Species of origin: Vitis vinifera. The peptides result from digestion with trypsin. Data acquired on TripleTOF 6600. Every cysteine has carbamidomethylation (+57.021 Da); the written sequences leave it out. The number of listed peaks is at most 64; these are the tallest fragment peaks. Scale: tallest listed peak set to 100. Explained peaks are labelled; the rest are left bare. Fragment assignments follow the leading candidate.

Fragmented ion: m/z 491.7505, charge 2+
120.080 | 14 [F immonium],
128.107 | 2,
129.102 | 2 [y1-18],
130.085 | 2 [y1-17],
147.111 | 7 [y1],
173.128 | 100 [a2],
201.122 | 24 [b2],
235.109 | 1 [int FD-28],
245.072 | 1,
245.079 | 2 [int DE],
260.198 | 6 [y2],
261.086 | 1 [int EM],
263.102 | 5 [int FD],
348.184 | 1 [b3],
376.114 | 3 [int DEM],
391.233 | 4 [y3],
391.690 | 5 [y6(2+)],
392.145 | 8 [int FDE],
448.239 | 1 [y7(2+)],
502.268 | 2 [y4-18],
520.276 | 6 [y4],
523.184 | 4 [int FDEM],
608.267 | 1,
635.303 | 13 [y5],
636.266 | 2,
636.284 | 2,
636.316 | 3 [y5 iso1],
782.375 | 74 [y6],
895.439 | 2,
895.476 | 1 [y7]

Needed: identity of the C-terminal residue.
The residue is lysine (K).

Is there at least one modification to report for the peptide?
The answer is no.

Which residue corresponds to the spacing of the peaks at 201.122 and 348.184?
Peak-to-peak difference 147.062; matches phenylalanine (F), residue mass 147.068.

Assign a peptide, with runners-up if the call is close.
SLFDEMLK
Match probability: 0.99